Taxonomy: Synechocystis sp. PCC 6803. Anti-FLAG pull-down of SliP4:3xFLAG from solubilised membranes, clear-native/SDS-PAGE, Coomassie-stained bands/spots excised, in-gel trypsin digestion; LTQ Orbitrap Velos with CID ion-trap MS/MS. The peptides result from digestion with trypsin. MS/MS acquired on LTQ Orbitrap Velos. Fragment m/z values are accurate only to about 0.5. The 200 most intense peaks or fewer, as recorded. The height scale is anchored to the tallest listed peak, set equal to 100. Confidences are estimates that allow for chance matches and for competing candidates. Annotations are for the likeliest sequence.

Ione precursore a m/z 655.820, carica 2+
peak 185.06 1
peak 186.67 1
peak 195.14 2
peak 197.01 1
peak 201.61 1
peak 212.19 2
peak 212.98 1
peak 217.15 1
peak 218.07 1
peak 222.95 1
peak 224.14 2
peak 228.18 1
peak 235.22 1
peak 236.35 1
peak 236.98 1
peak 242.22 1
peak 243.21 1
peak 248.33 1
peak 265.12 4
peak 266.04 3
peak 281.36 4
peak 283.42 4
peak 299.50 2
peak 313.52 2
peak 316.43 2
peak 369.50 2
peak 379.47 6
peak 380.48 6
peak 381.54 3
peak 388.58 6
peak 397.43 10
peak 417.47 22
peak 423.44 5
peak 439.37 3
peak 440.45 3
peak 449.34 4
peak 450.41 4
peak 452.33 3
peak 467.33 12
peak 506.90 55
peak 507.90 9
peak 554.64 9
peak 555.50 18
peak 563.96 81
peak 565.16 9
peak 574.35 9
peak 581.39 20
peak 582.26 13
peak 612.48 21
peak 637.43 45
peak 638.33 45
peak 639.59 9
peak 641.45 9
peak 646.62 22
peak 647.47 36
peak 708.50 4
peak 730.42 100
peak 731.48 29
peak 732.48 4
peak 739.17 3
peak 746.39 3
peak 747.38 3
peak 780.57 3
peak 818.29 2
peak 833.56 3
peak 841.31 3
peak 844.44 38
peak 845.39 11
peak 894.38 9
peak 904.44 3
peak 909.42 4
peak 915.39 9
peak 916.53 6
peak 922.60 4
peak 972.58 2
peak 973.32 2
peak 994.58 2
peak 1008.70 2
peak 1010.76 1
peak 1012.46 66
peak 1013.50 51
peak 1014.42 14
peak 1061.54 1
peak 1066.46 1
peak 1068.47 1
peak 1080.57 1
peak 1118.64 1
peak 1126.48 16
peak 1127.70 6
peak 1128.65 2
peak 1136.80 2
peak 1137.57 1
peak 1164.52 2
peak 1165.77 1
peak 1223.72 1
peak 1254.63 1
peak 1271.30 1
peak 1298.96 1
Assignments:
- 417.47: y_3
- 439.37: a_5
- 449.34: b_5-H2O
- 450.41: b_5-NH3
- 467.33: b_5
- 506.90: y_9++
- 563.96: y_10++
- 581.39: b_6
- 612.48: y_11++
- 646.62: precursor-H2O++
- 730.42: y_6
- 731.48: y_6 M+1
- 844.44: y_7
- 845.39: y_7 M+1
- 894.38: b_9
- 915.39: y_8
- 916.53: y_8 M+1
- 994.58: y_9-H2O
- 1012.46: y_9
- 1013.50: y_9 M+1
- 1126.48: y_10
Interpretation: SPNPANPTDLER
Match confidence: 99%
Modified residues: none; Matched intensity: 61%; Bond coverage: 7 of 11; Order not fixed by the main ion series: P7-D9, L10-R12